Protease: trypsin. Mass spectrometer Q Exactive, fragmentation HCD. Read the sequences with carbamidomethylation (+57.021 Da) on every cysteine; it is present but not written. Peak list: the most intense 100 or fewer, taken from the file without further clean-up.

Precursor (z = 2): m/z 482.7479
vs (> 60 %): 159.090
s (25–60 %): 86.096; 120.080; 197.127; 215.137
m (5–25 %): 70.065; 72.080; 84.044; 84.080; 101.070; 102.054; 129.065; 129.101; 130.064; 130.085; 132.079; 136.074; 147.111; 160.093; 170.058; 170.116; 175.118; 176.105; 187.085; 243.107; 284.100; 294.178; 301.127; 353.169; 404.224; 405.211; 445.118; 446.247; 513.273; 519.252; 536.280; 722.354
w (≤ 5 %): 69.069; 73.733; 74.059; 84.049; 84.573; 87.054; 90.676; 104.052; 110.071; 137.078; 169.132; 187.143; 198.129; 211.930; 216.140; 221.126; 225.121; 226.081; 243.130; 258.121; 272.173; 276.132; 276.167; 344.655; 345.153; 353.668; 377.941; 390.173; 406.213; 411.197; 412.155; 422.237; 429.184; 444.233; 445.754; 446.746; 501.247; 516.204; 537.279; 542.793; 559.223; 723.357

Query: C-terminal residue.
Lysine, symbol K.

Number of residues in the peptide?
7 amino acid residues.

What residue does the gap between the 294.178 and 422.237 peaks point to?
The peaks are 128.059 apart, matching glutamine (Q) with residue mass 128.059.

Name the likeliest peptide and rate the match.
EIWNQFK - near certain, 98%

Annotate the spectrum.
y1 (147.111), y2 (294.178), y3 (422.237), y4 (536.280), y5 (722.354), b2 (243.130), y1-H2O (129.101), y1-NH3 (130.085), y2-H2O (276.167), y3-H2O (404.224), y3-NH3 (405.211), y4-NH3 (519.252), y5-NH3++ (353.169), b2-H2O (225.121), b3-H2O (411.197), a1 (102.054), a2 (215.137), int(NQ) (243.107), int(QF) (276.132), int(WN) (301.127), int(NQF) (390.173), int(WNQ) (429.184), imm E-H2O (84.044), imm K-NH3 (84.080), imm L/I (86.096), imm N (87.054), imm Q (101.070), imm F (120.080), imm W (159.090), imm W iso1 (160.093), a2 iso1 (216.140), y5-NH3++ iso1 (353.668), y3-NH3 iso1 (406.213), y4 iso1 (537.279), y5 iso1 (723.357)